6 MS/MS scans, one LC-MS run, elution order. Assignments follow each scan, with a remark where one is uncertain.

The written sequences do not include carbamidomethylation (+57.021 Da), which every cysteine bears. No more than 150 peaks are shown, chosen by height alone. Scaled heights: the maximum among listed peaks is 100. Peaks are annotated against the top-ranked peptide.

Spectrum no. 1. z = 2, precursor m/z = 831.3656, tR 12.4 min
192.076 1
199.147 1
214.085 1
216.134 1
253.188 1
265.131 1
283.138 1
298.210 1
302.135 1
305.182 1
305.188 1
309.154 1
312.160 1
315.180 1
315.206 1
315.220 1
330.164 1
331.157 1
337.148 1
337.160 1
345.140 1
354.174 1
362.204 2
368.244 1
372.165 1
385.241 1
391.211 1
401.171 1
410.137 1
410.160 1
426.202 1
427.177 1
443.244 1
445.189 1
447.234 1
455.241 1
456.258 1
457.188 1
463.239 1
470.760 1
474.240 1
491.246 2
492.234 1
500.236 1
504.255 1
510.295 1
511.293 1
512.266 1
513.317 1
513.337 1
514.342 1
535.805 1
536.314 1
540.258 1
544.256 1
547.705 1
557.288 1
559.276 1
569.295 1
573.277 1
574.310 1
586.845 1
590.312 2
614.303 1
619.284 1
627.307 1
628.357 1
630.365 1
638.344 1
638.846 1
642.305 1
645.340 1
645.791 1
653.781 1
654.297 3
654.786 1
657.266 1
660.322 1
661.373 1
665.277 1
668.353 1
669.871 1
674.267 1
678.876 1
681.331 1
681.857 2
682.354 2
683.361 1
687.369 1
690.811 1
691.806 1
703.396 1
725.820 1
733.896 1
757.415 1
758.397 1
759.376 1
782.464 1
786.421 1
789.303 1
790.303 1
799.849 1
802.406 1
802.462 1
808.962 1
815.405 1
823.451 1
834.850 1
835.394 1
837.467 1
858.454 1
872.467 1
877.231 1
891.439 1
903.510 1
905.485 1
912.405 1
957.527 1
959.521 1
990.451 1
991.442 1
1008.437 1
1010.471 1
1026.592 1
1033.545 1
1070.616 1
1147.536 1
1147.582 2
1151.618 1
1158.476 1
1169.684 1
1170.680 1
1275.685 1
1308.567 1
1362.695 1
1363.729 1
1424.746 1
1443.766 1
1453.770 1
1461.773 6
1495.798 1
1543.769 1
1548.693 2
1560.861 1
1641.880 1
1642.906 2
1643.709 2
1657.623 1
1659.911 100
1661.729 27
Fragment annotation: y4 at 447.234, y5 +G at 504.255, y6 +N[Deamidated] at 619.284, y9 +PYE at 1008.437, y11 +HY at 1308.567, y13²⁺ +AA at 725.820, b3 +NPA at 283.138, b4 +A at 354.174, b6 +HY at 654.297, b10 at 1158.476, b13²⁺ +GGG at 665.277, y2-H2O at 315.180, b3-H2O at 265.131, b4-NH3 at 337.148, precursor at 1661.729
ID: NPAAHYPYEN[Deamidated]GGGWK (0.50)

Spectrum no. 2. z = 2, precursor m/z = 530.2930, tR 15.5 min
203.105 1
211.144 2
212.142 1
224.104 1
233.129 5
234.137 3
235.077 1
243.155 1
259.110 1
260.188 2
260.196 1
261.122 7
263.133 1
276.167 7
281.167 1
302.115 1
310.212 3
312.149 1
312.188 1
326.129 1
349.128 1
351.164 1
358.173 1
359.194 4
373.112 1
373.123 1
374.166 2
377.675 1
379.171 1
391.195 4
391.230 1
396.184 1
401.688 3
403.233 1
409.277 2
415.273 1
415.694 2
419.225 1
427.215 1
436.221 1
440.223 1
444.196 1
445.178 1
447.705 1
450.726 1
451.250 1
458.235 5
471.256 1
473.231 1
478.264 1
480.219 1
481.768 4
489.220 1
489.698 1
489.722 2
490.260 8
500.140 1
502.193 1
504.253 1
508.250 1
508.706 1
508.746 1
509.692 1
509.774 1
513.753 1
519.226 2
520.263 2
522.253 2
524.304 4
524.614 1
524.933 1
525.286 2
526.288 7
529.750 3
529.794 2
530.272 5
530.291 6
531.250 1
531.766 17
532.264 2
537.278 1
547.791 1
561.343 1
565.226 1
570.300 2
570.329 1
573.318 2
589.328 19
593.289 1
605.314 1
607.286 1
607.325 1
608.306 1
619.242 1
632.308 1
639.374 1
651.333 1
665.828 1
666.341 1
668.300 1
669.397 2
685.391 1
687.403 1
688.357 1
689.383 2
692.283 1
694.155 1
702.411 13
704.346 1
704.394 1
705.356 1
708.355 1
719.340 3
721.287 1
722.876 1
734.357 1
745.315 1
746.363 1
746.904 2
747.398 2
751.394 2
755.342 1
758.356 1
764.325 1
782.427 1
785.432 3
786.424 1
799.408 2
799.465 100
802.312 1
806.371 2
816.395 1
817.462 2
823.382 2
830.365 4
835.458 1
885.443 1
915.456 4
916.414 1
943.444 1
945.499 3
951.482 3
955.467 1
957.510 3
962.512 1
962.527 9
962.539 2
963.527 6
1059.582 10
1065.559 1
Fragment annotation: y2 +TR at 276.167, y3 +D at 391.195, y4 +V at 490.260, y5 +V at 589.328, y6 +L at 702.411, y7 +P at 799.465, y8 +Y at 962.527, y8²⁺ at 481.768, b2 +PY at 261.122, b3 +P at 358.173, b4 +L at 471.256, b5 +V at 570.329, b6 +V at 669.397, y3-NH3 at 374.166, y4-NH3 at 473.231, y6-NH3 at 685.391, y7-H2O²⁺ at 391.230, y8-NH3 at 945.499, a2 at 233.129, precursor²⁺ at 530.291, precursor at 1059.582, internal PL at 211.144, internal PLV at 310.212, internal PLVV at 409.277, internal PLVVD at 524.304, y8 iso1 at 963.527
ID: PYPLVVDTR (0.99)
Calculated monoisotopic mass: 1058.5760 Da
Bonds covered: 7 of 8
Protein match: Flotillin-like protein FloA (floA, B2UQ16)
Location: 65-73

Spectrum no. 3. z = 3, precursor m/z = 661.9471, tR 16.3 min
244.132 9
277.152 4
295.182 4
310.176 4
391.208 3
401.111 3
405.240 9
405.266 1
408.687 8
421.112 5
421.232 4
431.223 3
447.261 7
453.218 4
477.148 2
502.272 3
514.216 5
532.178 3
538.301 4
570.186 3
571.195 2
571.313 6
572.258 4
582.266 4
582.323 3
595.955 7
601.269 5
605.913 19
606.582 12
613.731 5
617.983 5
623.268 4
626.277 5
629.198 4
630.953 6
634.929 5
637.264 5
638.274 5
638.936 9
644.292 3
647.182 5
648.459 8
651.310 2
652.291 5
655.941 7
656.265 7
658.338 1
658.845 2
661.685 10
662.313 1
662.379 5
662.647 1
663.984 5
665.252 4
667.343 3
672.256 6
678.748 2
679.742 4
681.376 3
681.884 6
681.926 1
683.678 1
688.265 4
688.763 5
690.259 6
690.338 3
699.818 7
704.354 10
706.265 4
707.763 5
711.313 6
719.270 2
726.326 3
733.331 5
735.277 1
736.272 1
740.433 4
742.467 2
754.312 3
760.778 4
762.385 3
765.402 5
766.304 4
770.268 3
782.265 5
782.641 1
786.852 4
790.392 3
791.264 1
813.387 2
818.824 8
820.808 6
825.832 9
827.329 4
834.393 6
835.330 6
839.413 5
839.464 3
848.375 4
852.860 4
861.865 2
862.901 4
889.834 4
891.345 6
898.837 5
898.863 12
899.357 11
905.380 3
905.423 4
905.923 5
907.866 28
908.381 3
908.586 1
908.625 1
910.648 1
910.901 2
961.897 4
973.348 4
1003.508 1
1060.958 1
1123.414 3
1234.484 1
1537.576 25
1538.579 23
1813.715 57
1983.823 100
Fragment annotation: y4 at 582.266, y5 +E at 711.313, y6 +H at 848.375, y11 at 1537.576, y12²⁺ +I at 825.832, y13 +Y at 1813.715, b4 at 447.261, b10²⁺ at 637.264, y2-NH3 at 277.152, y10-H2O²⁺ at 678.748, y11-NH3²⁺ at 760.778, y13-NH3²⁺ at 898.863, precursor-H2O³⁺ at 655.941, precursor-NH3³⁺ at 656.265, precursor at 1983.823, y13-NH3²⁺ iso1 at 899.357, y11 iso1 at 1538.579
ID: AVYIYNICDHEQCFK plus an aluminium ion in place of three protons (+23.958 Da), site not determined (0.40)

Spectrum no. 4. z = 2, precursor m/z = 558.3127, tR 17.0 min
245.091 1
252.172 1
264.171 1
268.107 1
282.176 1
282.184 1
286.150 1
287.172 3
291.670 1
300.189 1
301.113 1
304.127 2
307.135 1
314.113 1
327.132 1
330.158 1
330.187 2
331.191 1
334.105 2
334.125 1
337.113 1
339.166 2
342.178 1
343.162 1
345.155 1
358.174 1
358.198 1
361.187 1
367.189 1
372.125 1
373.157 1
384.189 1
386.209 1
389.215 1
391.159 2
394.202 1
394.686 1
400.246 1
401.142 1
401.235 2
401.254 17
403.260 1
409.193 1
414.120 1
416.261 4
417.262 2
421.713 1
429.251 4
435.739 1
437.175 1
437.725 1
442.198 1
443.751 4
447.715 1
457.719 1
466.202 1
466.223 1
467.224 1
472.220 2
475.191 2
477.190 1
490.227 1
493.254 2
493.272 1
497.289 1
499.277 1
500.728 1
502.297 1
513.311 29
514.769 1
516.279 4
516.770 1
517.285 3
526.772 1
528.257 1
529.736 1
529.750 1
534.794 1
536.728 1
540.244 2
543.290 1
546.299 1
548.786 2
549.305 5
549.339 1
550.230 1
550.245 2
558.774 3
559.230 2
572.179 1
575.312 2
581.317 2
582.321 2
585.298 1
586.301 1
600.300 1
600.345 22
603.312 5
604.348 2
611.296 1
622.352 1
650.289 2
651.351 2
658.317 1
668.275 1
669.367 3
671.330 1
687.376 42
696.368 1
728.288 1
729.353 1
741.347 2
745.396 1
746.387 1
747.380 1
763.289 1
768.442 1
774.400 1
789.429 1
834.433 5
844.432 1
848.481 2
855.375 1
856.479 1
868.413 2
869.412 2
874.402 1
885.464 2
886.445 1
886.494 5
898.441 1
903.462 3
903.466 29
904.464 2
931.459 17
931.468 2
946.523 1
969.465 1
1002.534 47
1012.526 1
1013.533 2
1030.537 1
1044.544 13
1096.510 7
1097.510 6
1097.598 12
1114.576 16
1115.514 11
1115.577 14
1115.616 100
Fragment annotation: y4 at 416.261, y5 +P at 513.311, y6 +S at 600.345, y7 +S at 687.376, y9 +S[Dehydrated]F at 903.466, y10 +V at 1002.534, b4 at 429.251, b5 +S at 516.279, b6 +S at 603.312, y6-H2O²⁺ at 291.670, y7-H2O at 669.367, y9-H2O at 885.464, y9-NH3 at 886.445, y10-NH3²⁺ at 493.254, b3-H2O at 264.171, b6-H2O at 585.298, a4 at 401.254, precursor-H2O²⁺ at 549.305, precursor at 1115.616, internal S[Dehydrated]FS at 304.127, internal SSPA at 343.162, internal S[Dehydrated]FSS at 391.159, y4 iso1 at 417.262, y9 iso1 at 904.464
ID: LVS[Dehydrated]FSSPALGR (0.90)
Calculated monoisotopic mass: 1114.6135 Da
Bonds covered: 6 of 10
Protein match: Glycosyl hydrolase family 109 protein 1 (Amuc_0017, B2UL75)
Location: 288-298

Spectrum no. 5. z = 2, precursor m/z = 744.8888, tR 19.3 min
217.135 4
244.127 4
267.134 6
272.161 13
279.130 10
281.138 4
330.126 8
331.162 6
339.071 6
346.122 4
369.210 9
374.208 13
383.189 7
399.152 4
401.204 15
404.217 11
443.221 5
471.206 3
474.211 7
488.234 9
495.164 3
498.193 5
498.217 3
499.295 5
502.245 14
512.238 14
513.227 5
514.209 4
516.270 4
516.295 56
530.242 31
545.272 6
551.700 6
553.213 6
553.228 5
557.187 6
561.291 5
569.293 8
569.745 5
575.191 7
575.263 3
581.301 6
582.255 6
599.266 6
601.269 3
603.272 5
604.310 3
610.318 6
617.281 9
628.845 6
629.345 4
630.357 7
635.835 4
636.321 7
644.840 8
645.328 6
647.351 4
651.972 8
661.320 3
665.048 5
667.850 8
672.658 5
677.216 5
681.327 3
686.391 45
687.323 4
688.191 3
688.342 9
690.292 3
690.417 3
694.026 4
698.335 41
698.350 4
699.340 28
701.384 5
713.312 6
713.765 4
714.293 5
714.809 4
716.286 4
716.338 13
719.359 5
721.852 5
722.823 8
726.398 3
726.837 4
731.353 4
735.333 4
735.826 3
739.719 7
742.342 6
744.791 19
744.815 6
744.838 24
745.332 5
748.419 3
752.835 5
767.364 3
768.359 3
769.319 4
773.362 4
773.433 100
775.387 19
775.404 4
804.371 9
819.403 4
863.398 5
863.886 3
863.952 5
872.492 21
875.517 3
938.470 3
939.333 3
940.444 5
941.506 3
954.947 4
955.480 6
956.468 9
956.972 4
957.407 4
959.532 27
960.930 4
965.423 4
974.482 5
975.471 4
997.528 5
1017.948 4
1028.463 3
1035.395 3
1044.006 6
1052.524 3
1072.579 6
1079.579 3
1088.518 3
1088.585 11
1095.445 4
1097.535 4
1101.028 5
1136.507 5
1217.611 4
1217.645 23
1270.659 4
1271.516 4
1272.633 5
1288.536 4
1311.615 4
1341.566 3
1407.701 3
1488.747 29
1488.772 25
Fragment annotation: y4 at 516.295, y6 +GL at 686.391, y7 +S at 773.433, y8 +V at 872.492, y9 +S at 959.532, y10 +E at 1088.585, y11 +E at 1217.611, y12²⁺ +A at 644.840, y13²⁺ +I at 701.384, b3 +SIA at 272.161, b4 +E at 401.204, b5 +E at 530.242, b6 +S at 617.281, b7 +V at 716.338, y9-H2O at 941.506, y12-H2O at 1270.659, y12-H2O²⁺ at 635.835, y12-NH3²⁺ at 636.321, b4-H2O at 383.189, b5-H2O at 512.238, b6-H2O at 599.266, b7-H2O at 698.335, b10-H2O at 955.480, b11-H2O at 1052.524, precursor at 1488.772, internal VSG at 244.127, internal AEE at 330.126, internal SVSG at 331.162, internal EES at 346.122, b7-H2O iso1 at 699.340
ID: SIAEESVSGLPMIR (0.99)
Calculated monoisotopic mass: 1487.7654 Da
Bonds covered: 9 of 13
Protein match: Glycoside hydrolase family 31 (Amuc_1008, B2UQU9)
Location: 571-584

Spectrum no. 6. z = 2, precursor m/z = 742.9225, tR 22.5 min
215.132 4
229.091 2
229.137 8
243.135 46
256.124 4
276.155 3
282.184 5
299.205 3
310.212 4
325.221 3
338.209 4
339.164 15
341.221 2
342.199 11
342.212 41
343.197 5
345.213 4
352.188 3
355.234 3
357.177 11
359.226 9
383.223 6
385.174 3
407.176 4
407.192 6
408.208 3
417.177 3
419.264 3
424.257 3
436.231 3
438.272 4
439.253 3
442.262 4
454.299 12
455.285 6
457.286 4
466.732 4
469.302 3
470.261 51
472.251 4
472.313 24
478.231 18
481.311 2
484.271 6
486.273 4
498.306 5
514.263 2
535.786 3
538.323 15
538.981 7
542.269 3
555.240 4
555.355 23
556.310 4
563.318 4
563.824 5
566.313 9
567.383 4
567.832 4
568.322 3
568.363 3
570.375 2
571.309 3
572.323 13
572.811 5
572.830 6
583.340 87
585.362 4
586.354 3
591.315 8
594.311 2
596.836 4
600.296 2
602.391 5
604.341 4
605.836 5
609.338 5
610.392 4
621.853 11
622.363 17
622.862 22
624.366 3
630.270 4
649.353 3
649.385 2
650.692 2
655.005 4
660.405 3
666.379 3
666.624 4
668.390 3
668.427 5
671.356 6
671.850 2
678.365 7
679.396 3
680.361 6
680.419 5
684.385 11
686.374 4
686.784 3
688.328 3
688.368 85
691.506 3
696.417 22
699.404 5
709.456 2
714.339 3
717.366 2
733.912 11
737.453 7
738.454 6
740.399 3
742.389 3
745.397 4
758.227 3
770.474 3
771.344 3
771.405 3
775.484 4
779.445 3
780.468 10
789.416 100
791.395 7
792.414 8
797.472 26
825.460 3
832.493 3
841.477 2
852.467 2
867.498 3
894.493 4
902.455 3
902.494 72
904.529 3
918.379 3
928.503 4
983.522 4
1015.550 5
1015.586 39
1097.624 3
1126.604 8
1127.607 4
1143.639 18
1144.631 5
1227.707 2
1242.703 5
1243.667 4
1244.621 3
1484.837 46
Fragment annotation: y2 +EK at 276.155, y3 +M at 407.192, y4 +A at 478.231, y5 +I at 591.315, y6 +P at 688.368, y7 +T at 789.416, y8 +I at 902.494, y9 +L at 1015.586, y10 +Q at 1143.639, y10²⁺ at 572.323, y11 +V at 1242.703, y11²⁺ at 621.853, y12²⁺ +E at 686.374, b2 +LE at 243.135, b3 +V at 342.199, b4 +Q at 470.261, b5 +L at 583.340, b6 +I at 696.417, b7 +T at 797.472, y6-NH3 at 671.356, y7-H2O at 771.405, y10-NH3 at 1126.604, y10-H2O²⁺ at 563.318, b5-NH3 at 566.313, b6-NH3 at 679.396, a4 at 442.262, a6 at 668.427, precursor-H2O²⁺ at 733.912, precursor at 1484.837, internal EVQ-H2O at 339.164, internal QLI at 355.234, internal EVQ at 357.177, internal VQLI at 454.299, y10-H2O²⁺ iso1 at 563.824, y10²⁺ iso1 at 572.830, y10-NH3 iso1 at 1127.607
ID: LEVQLITPIAMEK (0.99)
Calculated monoisotopic mass: 1483.8320 Da
Bonds covered: 11 of 12
Protein match: Elongation factor Tu (tuf, B2UQY9)
Location: 359-371

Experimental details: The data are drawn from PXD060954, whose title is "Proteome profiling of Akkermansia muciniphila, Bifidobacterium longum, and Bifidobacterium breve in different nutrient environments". Species sampled: Akkermansia muciniphila ATCC BAA-835. Conditions of this sample: strain: ATCC BAA-835; treatment: monoculture; medium: BHI base medium; material: cell pellet; time: 24 h. The digest was prepared with trypsin. Measured on timsTOF Pro.